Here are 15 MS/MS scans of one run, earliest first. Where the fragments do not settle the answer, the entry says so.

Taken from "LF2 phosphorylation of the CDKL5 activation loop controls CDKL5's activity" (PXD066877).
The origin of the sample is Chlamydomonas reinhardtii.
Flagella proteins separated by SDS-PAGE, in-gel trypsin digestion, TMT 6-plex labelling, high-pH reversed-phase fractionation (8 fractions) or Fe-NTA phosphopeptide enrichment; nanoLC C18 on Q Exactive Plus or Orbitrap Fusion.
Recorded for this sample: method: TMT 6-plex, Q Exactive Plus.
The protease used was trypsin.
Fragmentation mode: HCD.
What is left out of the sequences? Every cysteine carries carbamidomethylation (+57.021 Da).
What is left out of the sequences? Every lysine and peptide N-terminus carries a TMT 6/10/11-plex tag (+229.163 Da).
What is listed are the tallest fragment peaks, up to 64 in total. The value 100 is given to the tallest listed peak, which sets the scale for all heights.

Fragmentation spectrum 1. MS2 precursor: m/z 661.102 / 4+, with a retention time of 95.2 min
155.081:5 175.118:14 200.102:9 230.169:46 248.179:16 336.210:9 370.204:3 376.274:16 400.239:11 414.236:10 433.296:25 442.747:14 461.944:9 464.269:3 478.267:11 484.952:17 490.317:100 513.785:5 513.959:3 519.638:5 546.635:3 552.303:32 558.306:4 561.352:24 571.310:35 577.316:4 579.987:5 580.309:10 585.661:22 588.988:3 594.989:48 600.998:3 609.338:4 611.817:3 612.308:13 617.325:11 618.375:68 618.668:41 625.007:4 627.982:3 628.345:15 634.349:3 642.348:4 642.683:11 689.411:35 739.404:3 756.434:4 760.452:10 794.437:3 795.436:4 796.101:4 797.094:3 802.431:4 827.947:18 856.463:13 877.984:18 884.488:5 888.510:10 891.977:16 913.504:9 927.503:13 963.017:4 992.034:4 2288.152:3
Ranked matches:
1) RAGGGAGAGAAKSS[+79.9663]DGAAAGAGGK via the M+1 peak [55%]
2) RAGGGAGAGAAKS[+79.9663]SDGAAAGAGGK via the M+1 peak [45%]
Same sequence; the site is what is uncertain.
Fragment matches, assuming the first: 200.10 int. AGA | 230.17 cleaved tag | 370.20 b_7-17^2 | 376.27 y_1 | 414.24 b_8^2 | 433.30 y_2 | 442.75 b_9^2 | 461.94 b_12^3 | 478.27 b_10^2 | 490.32 y_3 | 513.79 b_11^2 | 561.35 y_4 | 618.38 y_5 | 689.41 y_6 | 739.40 b_7-17 | 756.43 b_7 | 760.45 y_7 | 794.44 y_14-98^2 | 827.95 b_15-98^2 | 856.46 b_16-98^2 | 884.49 b_9 | 888.51 y_9 | 891.98 b_17-98^2 | 927.50 b_18-98^2 | 963.02 b_19-98^2

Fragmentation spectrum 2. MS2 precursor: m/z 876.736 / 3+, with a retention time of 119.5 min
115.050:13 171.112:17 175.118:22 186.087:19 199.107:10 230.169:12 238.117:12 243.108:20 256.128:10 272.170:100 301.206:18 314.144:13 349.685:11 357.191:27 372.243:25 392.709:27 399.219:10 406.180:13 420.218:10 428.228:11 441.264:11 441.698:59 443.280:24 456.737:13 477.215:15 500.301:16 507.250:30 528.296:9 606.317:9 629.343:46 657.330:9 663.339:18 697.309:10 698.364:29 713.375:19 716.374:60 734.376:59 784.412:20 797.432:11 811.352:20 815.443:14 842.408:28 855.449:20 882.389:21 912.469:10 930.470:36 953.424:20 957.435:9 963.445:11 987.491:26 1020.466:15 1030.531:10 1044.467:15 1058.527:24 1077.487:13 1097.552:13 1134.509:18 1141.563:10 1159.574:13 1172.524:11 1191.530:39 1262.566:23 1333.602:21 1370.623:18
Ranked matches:
1) AAAGESVDGATPTGASDGGASSQT[+79.9663]PR via the M+1 peak [70%]
2) AAAGESVDGATPTGASDGGAS[+79.9663]SQTPR via the M+1 peak [15%]
3) AAAGESVDGATPTGASDGGASS[+79.9663]QTPR via the M+1 peak [10%]
Same sequence; the site is what is uncertain.
From protein: Uncharacterized protein (CHLRE_01g034500v5, A0A2K3E742)
Species: Chlamydomonas reinhardtii
Fragment matches, assuming the first: 115.05 int. GG | 171.11 int. TP-28 | 175.12 y_1 | 186.09 int. GGA | 199.11 int. TP | 230.17 cleaved tag | 238.12 int. PTG-18 | 256.13 int. PTG | 272.17 y_2 | 301.21 b_1 | 372.24 b_2 | 443.28 b_3 | 500.30 b_4 | 629.34 b_5 | 657.33 y_6-98 | 698.36 b_6-18 | 716.37 b_6 | 797.43 b_7-18 | 815.44 b_7 | 842.41 y_9-98 | 930.47 b_8 | 957.44 y_10-98 | 987.49 b_9 | 1030.53 a_10 | 1044.47 y_11-98 | 1058.53 b_10 | 1141.56 b_11-18 | 1159.57 b_11 | 1172.52 y_13-98 | 1370.62 y_15-98

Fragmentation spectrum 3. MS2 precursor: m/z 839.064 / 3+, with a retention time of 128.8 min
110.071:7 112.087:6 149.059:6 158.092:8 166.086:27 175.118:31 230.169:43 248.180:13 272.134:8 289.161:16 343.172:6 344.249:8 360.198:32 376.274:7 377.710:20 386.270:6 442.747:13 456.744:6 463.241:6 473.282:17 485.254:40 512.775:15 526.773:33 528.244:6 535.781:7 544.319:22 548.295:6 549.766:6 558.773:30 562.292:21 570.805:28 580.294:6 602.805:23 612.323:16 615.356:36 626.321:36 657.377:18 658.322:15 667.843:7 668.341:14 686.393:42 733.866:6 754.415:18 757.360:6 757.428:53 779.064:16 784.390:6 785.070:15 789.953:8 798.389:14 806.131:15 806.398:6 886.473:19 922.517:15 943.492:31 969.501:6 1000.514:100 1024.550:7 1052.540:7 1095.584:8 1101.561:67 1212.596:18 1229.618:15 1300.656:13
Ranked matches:
1) RAGGGGS[+79.9663]GTGM[+15.9949]AQTGGEAAAALAGGR via the M+1 peak [95%]
Modifications: phosphorylation on S7 and oxidation on M11
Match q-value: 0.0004
From protein: Uncharacterized protein (CHLRE_03g151150v5, A0A2K3DVQ4)
Species: Chlamydomonas reinhardtii
Fragment matches: 112.09 imm(R-17) | 158.09 y_1-17 | 175.12 y_1 | 230.17 cleaved tag | 272.13 y_3-17 | 289.16 y_3 | 343.17 y_4-17 | 360.20 y_4 | 377.71 b_7-98^2 | 386.27 b_1 | 456.74 b_9-98^2 | 463.24 y_11-18^2 | 473.28 y_5 | 485.25 b_10-98^2 | 544.32 y_6 | 558.77 b_11-98^2 | 615.36 y_7 | 658.32 b_13-98^2 | 686.39 y_8 | 754.42 b_7-98 | 757.43 y_9 | 886.47 y_10 | 943.49 y_11 | 969.50 b_10-98 | 1000.51 y_12 | 1101.56 y_13 | 1212.60 y_14-17 | 1229.62 y_14 | 1300.66 y_15

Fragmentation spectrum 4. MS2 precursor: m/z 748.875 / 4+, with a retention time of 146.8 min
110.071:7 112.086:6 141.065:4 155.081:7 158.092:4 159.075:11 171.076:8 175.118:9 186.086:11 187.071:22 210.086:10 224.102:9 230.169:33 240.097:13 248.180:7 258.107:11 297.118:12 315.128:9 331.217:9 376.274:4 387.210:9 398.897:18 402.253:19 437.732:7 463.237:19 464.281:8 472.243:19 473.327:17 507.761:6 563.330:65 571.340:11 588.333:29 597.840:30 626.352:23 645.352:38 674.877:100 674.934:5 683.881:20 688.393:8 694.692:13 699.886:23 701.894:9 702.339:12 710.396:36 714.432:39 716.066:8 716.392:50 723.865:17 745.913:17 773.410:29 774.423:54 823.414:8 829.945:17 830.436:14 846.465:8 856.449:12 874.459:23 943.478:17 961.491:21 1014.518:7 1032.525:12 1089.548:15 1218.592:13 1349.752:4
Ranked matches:
1) TAWGAGTSAGEQGAAPGS[+79.9663]PTGRPGSPK via the M+1 peak [99%]
Modifications: phosphorylation on S18
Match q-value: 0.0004
From protein: Uncharacterized protein (CHLRE_10g443150v5, A0A2K3DAM9)
Species: Chlamydomonas reinhardtii
Fragment matches: 112.09 imm(R-17) | 141.07 int. GT-18 | 155.08 int. PG | 158.09 int. QG-28 | 159.08 int. GT | 186.09 int. QG | 187.07 int. GE | 230.17 cleaved tag | 240.10 int. EQ-18 | 258.11 int. EQ | 297.12 int. GEQ-18 | 315.13 int. GEQ | 331.22 b_1 | 376.27 y_1 | 402.25 b_2 | 464.28 y_7^2 | 473.33 y_2 | 563.33 y_9^2 | 588.33 b_3 | 597.84 y_10-98^2 | 626.35 y_11-98^2 | 645.35 b_4 | 674.88 y_12-98^2 | 688.39 a_5 | 710.40 y_13-98^2 | 714.43 y_5 | 716.39 b_5 | 723.87 y_12^2 | 745.91 y_14-98^2 | 773.41 b_6 | 774.42 y_15-98^2 | 823.41 y_15^2 | 846.47 a_7 | 856.45 b_7-18 | 874.46 b_7 | 943.48 b_8-18 | 961.49 b_8 | 1014.52 b_9-18 | 1032.53 b_9 | 1089.55 b_10 | 1218.59 b_11

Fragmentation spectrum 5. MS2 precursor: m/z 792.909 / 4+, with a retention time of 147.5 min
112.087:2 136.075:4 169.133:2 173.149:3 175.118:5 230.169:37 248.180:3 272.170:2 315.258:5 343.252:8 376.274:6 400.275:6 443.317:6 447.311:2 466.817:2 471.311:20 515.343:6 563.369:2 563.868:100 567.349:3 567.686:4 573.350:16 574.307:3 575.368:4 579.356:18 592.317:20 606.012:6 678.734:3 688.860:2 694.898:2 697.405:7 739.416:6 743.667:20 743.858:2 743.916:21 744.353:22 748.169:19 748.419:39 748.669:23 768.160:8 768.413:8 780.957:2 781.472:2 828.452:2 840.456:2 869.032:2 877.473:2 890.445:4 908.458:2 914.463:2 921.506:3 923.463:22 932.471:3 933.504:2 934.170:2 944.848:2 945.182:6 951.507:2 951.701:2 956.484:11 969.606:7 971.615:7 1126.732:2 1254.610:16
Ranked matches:
1) LGAPEGSDGSAT[+79.9663]PPRAST[+79.9663]PPKGAAK via the M+1 peak [50%]
2) LGAPEGSDGS[+79.9663]ATPPRAST[+79.9663]PPKGAAK via the M+1 peak [20%]
3) LGAPEGSDGSAT[+79.9663]PPRAS[+79.9663]TPPKGAAK via the M+1 peak [10%]
4) LGAPEGSDGSATPPRAS[+79.9663]T[+79.9663]PPKGAAK via the M+1 peak [5%]
Same sequence; the site is what is uncertain.
From protein: Uncharacterized protein (CHLRE_01g025400v5, A0A2K3E6E5)
Species: Chlamydomonas reinhardtii
Fragment matches, assuming the first: 112.09 imm(R-17) | 230.17 cleaved tag | 315.26 a_1 | 343.25 b_1 | 376.27 y_1 | 400.28 b_2 | 443.32 a_3 | 447.31 y_2 | 466.82 y_5^2 | 471.31 b_3 | 515.34 y_6^2 | 563.87 y_7^2 | 575.37 y_4 | 606.01 y_13^3 | 697.41 b_5 | 768.16 precursor-98^4 | 768.41 precursor-98^4 isotope | 956.48 b_8 | 1126.73 y_7 | 1254.61 b_12-98

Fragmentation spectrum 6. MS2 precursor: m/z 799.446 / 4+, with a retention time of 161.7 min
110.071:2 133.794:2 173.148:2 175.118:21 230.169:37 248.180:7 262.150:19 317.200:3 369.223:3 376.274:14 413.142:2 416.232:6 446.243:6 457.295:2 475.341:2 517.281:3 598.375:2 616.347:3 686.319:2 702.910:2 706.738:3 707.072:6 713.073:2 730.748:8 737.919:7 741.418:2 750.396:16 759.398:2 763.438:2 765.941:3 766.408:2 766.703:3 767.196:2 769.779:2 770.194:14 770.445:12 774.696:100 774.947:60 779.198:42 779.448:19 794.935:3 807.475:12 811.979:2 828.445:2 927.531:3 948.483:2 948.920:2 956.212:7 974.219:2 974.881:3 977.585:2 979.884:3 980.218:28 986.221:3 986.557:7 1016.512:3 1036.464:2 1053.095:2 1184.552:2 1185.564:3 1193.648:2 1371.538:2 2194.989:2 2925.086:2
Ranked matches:
1) SEAVGSTSVKS[+79.9663]AKSEAVGSTSVK via the M+2 peak [70%]
2) SEAVGSTSVKSAKS[+79.9663]EAVGSTSVK via the M+2 peak [15%]
3) other [15%]
Same sequence; the site is what is uncertain.
From protein: Uncharacterized protein (CHLRE_10g450450v5, A0A2K3DB52)
Species: Chlamydomonas reinhardtii
Fragment matches, assuming the first: 230.17 cleaved tag | 317.20 b_1 | 376.27 y_1 | 446.24 b_2 | 475.34 y_2 | 517.28 b_3 | 616.35 b_4 | 702.91 b_10^2 | 807.48 y_6 | 948.48 b_8 | 977.59 y_8 | 1193.65 y_10

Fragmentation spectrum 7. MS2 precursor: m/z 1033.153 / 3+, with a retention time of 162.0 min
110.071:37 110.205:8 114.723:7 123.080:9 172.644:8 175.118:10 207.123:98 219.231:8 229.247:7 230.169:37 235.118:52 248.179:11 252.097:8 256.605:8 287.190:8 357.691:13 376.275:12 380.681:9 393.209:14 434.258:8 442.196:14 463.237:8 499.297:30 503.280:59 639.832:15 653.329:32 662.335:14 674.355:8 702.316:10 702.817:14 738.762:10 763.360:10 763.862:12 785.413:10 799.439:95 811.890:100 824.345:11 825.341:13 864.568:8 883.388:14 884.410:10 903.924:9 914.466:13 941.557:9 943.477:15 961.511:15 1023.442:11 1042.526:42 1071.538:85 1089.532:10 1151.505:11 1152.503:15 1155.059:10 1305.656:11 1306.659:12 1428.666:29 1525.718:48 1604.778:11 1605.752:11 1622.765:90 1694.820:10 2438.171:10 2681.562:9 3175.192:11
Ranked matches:
1) GFS[+79.9663]GPGAASQPHAPPGEAEGADATGAPGGLR via the M+1 peak [99%]
Modifications: phosphorylation on S3
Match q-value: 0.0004
From protein: Uncharacterized protein (CHLRE_06g289600v5, A0A2K3DQB5)
Species: Chlamydomonas reinhardtii
Fragment matches: 110.07 imm(H) | 175.12 y_1 | 207.12 int. PH-28 | 230.17 cleaved tag | 235.12 int. PH | 287.19 b_1 | 434.26 b_2 | 499.30 y_5 | 503.28 b_3-98 | 653.33 b_12-98^2 | 702.32 b_12^2 | 702.82 b_12^2 isotope | 763.36 y_17^2 | 763.86 y_17^2 isotope | 785.41 b_7-98 | 799.44 y_9 | 811.89 y_18^2 | 883.39 b_7 | 914.47 y_10 | 943.48 b_9-98 | 1023.44 b_9-18 | 1042.53 y_12 | 1071.54 b_10-98 | 1151.51 b_10-18 | 1152.50 b_10-18 isotope | 1305.66 b_12-98 | 1306.66 b_12-98 isotope | 1428.67 y_16 | 1525.72 y_17 | 1605.75 y_18-17 | 1622.77 y_18

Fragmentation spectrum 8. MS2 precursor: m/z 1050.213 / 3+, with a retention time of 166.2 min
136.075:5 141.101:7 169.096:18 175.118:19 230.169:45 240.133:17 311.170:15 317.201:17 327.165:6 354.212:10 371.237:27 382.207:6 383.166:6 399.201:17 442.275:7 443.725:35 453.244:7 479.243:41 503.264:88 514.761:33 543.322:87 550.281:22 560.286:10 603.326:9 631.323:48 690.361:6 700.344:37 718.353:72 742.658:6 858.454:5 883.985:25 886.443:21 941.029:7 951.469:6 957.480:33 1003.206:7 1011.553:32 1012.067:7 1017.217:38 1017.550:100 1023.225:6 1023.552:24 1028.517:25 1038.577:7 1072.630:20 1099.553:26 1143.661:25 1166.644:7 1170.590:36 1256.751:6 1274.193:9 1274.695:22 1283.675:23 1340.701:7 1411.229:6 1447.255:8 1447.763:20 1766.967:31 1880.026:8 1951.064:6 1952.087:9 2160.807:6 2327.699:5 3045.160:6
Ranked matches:
1) SADGASPAAAAAIGS[+79.9663]QQQLAGKDTAPVR via the M+1 peak [99%]
Modifications: phosphorylation on S15
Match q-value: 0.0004
From protein: Ion transport domain-containing protein (CHLRE_03g175050v5, A0A2K3DXC0)
Species: Chlamydomonas reinhardtii
Fragment matches: 141.10 int. PA-28 | 169.10 int. PA | 175.12 y_1 | 230.17 cleaved tag | 240.13 int. PAA | 311.17 int. PAAA | 317.20 b_1 | 327.17 int. ASPA | 354.21 y_3-17 | 371.24 y_3 | 382.21 int. PAAAA | 442.28 y_4 | 453.24 int. PAAAAA | 503.26 b_3 | 543.32 y_5 | 560.29 b_4 | 603.33 a_5 | 631.32 b_5 | 690.36 a_6 | 700.34 b_6-18 | 718.35 b_6 | 883.99 y_15-98^2 | 886.44 b_8 | 957.48 b_9 | 1017.22 precursor-98^3 | 1017.55 precursor-98^3 isotope | 1028.52 b_10 | 1072.63 y_8 | 1099.55 b_11 | 1143.66 y_9 | 1166.64 y_22-98^2 | 1170.59 b_12 | 1256.75 y_10 | 1274.19 y_25-98^2 | 1274.70 y_25-98^2 isotope | 1283.68 b_13 | 1340.70 b_14 | 1766.97 y_15-98

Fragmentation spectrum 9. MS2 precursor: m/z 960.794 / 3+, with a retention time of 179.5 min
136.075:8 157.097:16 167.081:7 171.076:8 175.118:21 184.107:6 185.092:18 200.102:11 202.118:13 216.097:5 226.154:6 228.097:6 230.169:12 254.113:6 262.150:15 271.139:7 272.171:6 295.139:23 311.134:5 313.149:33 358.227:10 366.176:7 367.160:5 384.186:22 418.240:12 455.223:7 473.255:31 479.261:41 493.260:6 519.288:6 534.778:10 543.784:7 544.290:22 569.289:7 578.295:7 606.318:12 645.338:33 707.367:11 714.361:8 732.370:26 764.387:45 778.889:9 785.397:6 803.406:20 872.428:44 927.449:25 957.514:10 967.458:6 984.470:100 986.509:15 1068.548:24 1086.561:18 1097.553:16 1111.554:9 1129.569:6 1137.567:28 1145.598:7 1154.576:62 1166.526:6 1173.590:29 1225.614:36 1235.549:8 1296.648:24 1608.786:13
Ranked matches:
1) QDATSAS[+79.9663]LTSPSQAAGLGYGTSTGVSR via the M+1 peak [98%]
Modifications: phosphorylation on S7
From protein: Uncharacterized protein (CHLRE_01g029800v5, A0A2K3E6P4)
Species: Chlamydomonas reinhardtii
Fragment matches: 136.08 imm(Y) | 157.10 int. GV | 167.08 int. SP-18 | 175.12 y_1 | 185.09 int. SP | 200.10 int. QA | 216.10 int. SQ | 230.17 cleaved tag | 262.15 y_2 | 271.14 int. QAA | 295.14 int. PSQ-18 | 313.15 int. PSQ | 358.23 b_1 | 384.19 int. PSQA | 418.24 y_4 | 455.22 y_9-18^2 | 473.26 b_2 | 519.29 y_5 | 544.29 b_3 | 606.32 y_6 | 645.34 b_4 | 707.37 y_7 | 714.36 b_5-18 | 732.37 b_5 | 764.39 y_8 | 785.40 b_6-18 | 803.41 b_6 | 872.43 b_7-98 | 927.45 y_9 | 984.47 y_10 | 1086.56 b_9-98 | 1097.55 y_11 | 1154.58 y_12 | 1166.53 b_9-18 | 1173.59 b_10-98 | 1225.61 y_13 | 1296.65 y_14 | 1608.79 y_17

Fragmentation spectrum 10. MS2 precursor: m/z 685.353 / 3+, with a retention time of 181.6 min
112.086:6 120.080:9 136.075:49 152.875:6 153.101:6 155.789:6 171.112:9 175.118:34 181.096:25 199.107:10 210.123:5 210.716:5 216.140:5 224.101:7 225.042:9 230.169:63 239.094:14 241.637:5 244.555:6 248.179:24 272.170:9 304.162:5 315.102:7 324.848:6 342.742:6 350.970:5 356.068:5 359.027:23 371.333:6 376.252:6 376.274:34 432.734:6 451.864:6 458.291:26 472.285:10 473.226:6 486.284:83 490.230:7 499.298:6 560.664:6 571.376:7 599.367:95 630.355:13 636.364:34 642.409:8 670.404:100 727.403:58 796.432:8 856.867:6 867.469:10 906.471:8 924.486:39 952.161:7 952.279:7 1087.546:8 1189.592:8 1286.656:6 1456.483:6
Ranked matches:
1) AGGALAPTYGAS[+79.9663]PGTSPLR via the M+1 peak [90%]
Modifications: phosphorylation on S12
From protein: Uncharacterized protein (CHLRE_07g313900v5, A0A2K3DII5)
Species: Chlamydomonas reinhardtii
Fragment matches: 112.09 imm(R-17) | 136.08 imm(Y) | 171.11 int. PT-28 | 175.12 y_1 | 181.10 int. PT-18 | 199.11 int. PT | 230.17 cleaved tag | 458.29 a_4 | 472.29 y_4 | 486.28 b_4 | 490.23 int. PTYGA | 571.38 a_5 | 599.37 b_5 | 630.36 y_6 | 642.41 a_6 | 670.40 b_6 | 727.40 y_7 | 796.43 y_8-98 | 867.47 y_9-98 | 924.49 y_10-98 | 1087.55 y_11-98

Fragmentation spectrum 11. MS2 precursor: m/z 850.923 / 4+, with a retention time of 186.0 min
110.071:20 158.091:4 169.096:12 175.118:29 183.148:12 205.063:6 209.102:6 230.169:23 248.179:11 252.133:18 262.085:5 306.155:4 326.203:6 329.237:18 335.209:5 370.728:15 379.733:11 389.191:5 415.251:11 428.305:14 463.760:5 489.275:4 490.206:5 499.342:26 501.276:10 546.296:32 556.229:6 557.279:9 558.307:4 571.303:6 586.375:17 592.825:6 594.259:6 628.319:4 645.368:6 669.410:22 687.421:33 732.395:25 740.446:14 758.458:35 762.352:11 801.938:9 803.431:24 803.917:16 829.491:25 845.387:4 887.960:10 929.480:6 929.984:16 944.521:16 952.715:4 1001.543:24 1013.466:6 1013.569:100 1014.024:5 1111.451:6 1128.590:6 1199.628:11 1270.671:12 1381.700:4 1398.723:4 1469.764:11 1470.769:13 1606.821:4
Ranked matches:
1) VVASTAADGM[+15.9949]GAPAT[+79.9663]PAHAQAADPLASVGGSAVR via the M+1 peak [99%]
Modifications: oxidation on M10 and phosphorylation on T15
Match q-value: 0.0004
From protein: AAA+ ATPase domain-containing protein (CHLRE_06g265950v5, A0A2K3DN16)
Species: Chlamydomonas reinhardtii
Fragment matches: 110.07 imm(H) | 158.09 y_1-17 | 169.10 int. AP | 175.12 y_1 | 205.06 int. GM[+15.9949] | 209.10 int. AH | 230.17 cleaved tag | 262.09 int. GM[+15.9949]G | 306.16 int. PAH | 329.24 b_1 | 428.31 b_2 | 489.28 y_5 | 499.34 b_3 | 546.30 y_6 | 586.38 b_4 | 645.37 y_7 | 669.41 b_5-18 | 687.42 b_5 | 732.40 y_8 | 740.45 b_6-18 | 758.46 b_6 | 803.43 y_9 | 803.92 y_17^2 | 829.49 b_7 | 887.96 y_19^2 | 929.48 y_20-98^2 | 929.98 y_20-98^2 isotope | 944.52 b_8 | 1001.54 b_9 | 1013.57 y_11 | 1128.59 y_12 | 1199.63 y_13 | 1270.67 y_14 | 1381.70 y_15-17 | 1398.72 y_15 | 1469.76 y_16 | 1470.77 y_16 isotope | 1606.82 y_17

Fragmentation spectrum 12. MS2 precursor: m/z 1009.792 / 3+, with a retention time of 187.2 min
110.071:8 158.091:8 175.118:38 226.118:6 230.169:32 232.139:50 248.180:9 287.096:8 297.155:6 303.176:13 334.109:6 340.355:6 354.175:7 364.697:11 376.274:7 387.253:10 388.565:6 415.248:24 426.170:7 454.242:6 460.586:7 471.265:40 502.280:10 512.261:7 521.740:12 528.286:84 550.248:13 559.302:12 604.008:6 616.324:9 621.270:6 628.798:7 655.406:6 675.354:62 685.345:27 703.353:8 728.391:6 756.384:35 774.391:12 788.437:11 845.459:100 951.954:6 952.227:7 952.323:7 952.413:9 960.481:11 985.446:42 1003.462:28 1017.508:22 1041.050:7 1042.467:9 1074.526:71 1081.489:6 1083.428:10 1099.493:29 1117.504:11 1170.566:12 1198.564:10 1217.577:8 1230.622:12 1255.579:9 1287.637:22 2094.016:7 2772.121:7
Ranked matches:
1) GGASGGSAGGDGGVGGGGGS[+79.9663]AGGVGGN[+0.9840]GLFGPAAGR via the M+1 peak [90%]
Modifications: phosphorylation on S20 and deamidation on N27
From protein: Uncharacterized protein (CHLRE_15g636600v5, A0A2K3CWI5)
Species: Chlamydomonas reinhardtii
Fragment matches: 158.09 y_1-17 | 175.12 y_1 | 226.12 int. GPA | 230.17 cleaved tag | 232.14 y_2 | 287.10 int. GGDG | 297.16 int. GPAA | 303.18 y_3 | 387.25 a_3 | 415.25 b_3 | 454.24 y_5-17 | 471.27 y_5 | 502.28 b_4 | 528.29 y_6 | 559.30 b_5 | 616.32 b_6 | 675.35 y_7 | 685.35 b_7-18 | 703.35 b_7 | 756.38 b_8-18 | 774.39 b_8 | 788.44 y_8 | 845.46 y_9 | 960.48 y_10 | 985.45 b_11-18 | 1003.46 b_11 | 1017.51 y_11 | 1042.47 b_12-18 | 1074.53 y_12 | 1099.49 b_13-18 | 1117.50 b_13 | 1198.56 b_14-18 | 1230.62 y_14 | 1255.58 b_15-18 | 1287.64 y_15

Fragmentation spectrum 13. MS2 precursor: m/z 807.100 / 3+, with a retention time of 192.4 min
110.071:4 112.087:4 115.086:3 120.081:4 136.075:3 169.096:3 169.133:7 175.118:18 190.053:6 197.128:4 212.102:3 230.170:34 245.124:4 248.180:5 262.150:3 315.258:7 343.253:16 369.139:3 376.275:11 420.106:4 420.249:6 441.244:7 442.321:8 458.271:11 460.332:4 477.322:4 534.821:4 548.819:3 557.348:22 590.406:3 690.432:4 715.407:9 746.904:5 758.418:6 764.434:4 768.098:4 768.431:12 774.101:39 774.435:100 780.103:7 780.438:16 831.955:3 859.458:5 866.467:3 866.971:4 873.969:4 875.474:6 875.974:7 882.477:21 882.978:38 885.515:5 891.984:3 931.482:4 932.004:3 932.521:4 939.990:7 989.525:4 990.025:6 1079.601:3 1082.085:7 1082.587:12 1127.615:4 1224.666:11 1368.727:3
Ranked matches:
1) LVN[+0.9840]GS[+79.9663]RLGSPGGGAGIGSIPVSR via the M+1 peak [90%]
Modifications: deamidation on N3 and phosphorylation on S5
From protein: Cilia- and flagella-associated protein 69 ARM repeats domain-containing protein (CHLRE_03g168200v5, A0A2K3DWV9)
Species: Chlamydomonas reinhardtii
Fragment matches: 112.09 imm(R-17) | 175.12 y_1 | 212.10 int. PGG | 230.17 cleaved tag | 245.12 y_2-17 | 262.15 y_2 | 315.26 a_1 | 343.25 b_1 | 420.25 b_6-98^2 | 441.24 y_4-17 | 442.32 b_2 | 458.27 y_4 | 548.82 b_9-98^2 | 557.35 b_3 | 715.41 y_7 | 746.90 b_15-98^2 | 774.10 precursor-98^3 | 774.44 precursor-98^3 isotope | 831.96 b_17-98^2 | 875.47 b_18-98^2 | 875.97 b_18-98^2 isotope | 882.48 y_20-98^2 | 882.98 y_20-98^2 isotope | 885.52 y_9 | 939.99 y_21-98^2 | 989.53 y_22-98^2 | 990.03 y_22-98^2 isotope | 1127.62 y_13 | 1224.67 y_14 | 1368.73 y_16

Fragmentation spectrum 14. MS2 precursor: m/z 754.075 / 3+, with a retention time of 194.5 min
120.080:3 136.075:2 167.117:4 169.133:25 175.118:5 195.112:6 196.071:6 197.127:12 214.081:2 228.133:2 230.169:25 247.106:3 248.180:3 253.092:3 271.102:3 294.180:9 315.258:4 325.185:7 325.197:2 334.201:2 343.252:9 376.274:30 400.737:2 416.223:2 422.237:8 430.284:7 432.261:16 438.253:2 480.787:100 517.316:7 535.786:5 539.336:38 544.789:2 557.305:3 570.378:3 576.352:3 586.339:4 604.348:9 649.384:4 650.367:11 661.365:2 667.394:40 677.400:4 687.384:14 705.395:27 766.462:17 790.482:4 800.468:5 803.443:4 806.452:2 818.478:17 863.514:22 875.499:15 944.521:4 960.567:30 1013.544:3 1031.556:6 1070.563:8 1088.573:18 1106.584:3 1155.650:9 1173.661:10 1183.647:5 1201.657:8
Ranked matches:
1) LSSSTLGSS[+79.9663]GLPPVQYK via the M+1 peak [60%]
2) LSSSTLGS[+79.9663]SGLPPVQYK via the M+1 peak [40%]
Same sequence; the site is what is uncertain.
From protein: Uncharacterized protein (CHLRE_11g467582v5, A0A2K3D7C7)
Species: Chlamydomonas reinhardtii
Fragment matches, assuming the first: 136.08 imm(Y) | 167.12 int. PP-28 | 169.13 int. PV-28 | 195.11 int. PP | 197.13 int. PV | 228.13 int. VQ | 230.17 cleaved tag | 294.18 int. PPV | 315.26 a_1 | 325.19 int. PVQ | 334.20 y_3^2 | 343.25 b_1 | 376.27 y_1 | 422.24 int. PPVQ | 430.28 b_2 | 432.26 y_5^2 | 480.79 y_6^2 | 517.32 b_3 | 539.34 y_2 | 576.35 a_4 | 586.34 b_4-18 | 604.35 b_4 | 649.38 y_3-18 | 650.37 y_3-17 | 667.39 y_3 | 677.40 a_5 | 687.38 b_5-18 | 705.40 b_5 | 766.46 y_4 | 790.48 a_6 | 800.47 b_6-18 | 818.48 b_6 | 863.51 y_5 | 875.50 b_7 | 944.52 b_8-18 | 960.57 y_6 | 1031.56 b_9-98 | 1088.57 b_10-98 | 1201.66 b_11-98

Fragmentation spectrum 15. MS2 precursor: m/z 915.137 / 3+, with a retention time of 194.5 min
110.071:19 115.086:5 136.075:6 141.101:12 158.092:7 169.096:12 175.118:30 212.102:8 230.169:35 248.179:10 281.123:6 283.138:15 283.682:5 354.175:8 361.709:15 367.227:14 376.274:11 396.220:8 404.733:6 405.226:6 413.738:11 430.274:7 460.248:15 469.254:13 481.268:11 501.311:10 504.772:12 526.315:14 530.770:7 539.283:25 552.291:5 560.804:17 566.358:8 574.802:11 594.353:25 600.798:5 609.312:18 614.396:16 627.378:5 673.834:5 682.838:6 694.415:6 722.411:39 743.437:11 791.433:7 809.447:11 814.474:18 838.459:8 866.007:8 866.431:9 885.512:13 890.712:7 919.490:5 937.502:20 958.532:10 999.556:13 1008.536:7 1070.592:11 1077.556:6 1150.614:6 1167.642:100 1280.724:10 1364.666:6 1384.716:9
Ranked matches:
1) HGGLQSQAS[+79.9663]ASELPANAAELAALAR via the M+1 peak [99%]
Modifications: phosphorylation on S9
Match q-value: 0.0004
From protein: Uncharacterized protein (CHLRE_03g159000v5, A0A2K3DW89)
Species: Chlamydomonas reinhardtii
Fragment matches: 110.07 imm(H) | 141.10 int. PA-28 | 158.09 y_1-17 | 169.10 int. PA | 175.12 y_1 | 230.17 cleaved tag | 283.14 int. PAN | 354.18 int. PANA | 361.71 b_5^2 | 367.23 b_1 | 396.22 b_6-18^2 | 405.23 b_6^2 | 430.27 y_4 | 460.25 b_7-18^2 | 469.25 b_7^2 | 481.27 b_3 | 501.31 y_5 | 504.77 b_8^2 | 539.28 b_9-98^2 | 566.36 a_4 | 574.80 b_10-98^2 | 594.35 b_4 | 614.40 y_6 | 682.84 b_12-98^2 | 694.42 a_5 | 722.41 b_5 | 743.44 y_7 | 791.43 b_6-18 | 809.45 b_6 | 814.47 y_8 | 885.51 y_9 | 919.49 b_7-18 | 937.50 b_7 | 999.56 y_10 | 1008.54 b_8 | 1070.59 y_11 | 1077.56 b_9-98 | 1150.61 y_12-17 | 1167.64 y_12 | 1280.72 y_13 | 1364.67 b_12-98